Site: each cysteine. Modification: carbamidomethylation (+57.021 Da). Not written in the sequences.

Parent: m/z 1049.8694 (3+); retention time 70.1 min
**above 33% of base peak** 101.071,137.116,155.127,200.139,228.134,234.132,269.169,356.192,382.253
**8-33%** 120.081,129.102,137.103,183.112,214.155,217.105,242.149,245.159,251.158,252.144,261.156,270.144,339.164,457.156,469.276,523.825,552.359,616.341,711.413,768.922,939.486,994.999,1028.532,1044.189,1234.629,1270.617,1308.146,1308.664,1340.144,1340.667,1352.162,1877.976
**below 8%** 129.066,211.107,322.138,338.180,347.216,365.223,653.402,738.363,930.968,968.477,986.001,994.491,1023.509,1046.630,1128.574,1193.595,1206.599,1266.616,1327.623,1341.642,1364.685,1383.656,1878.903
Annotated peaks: 101.07 (imm Q), 120.08 (imm F), 137.12 (y1-H2O), 155.13 (y1), 200.14 (a2), 211.11 (b2-NH3), 214.16 (int. LQ-CO), 228.13 (b2), 242.15 (int. LQ), 251.16 (y2-H2O), 252.14 (y2-NH3), 269.17 (y2), 338.18 (b3-H2O), 339.16 (b3-NH3), 356.19 (b3), 365.22 (y3-NH3), 382.25 (y3), 457.16 (int. PEDD), 469.28 (b4), 523.83 (y9++), 552.36 (y5), 616.34 (b5), 653.40 (y6), 711.41 (y12++), 768.92 (y13++), 930.97 (y16-NH3++), 939.49 (y16++), 995.00 (y17-NH3++), 1028.53 (precursor-CH4SO+++), 1044.19 (precursor-NH3+++), 1046.63 (y9), 1128.57 (y19++), 1234.63 (y21-CH4SO++), 1266.62 (y21++), 1270.62 (b10), 1340.14 (y22++), 1383.66 (b23++), 1877.98 (y16)
Proposed peptide: NLQLFM[+15.9949]ENK[+8.0142]QPEDDLFDR[+10.0083]LNTGILNK[+8.0142] [high]
Mods: oxidation on M6, a heavy SILAC label on K9, a heavy SILAC label on R18 and a heavy SILAC label on K26
Precursor mass error: -1.7 ppm
Bond coverage: 14 of 25
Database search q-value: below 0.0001
Protein's organism: Homo sapiens

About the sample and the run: The sample under study is from Homo sapiens. Digested with trypsin. Fragmentation by HCD; spectra measured on Q Exactive.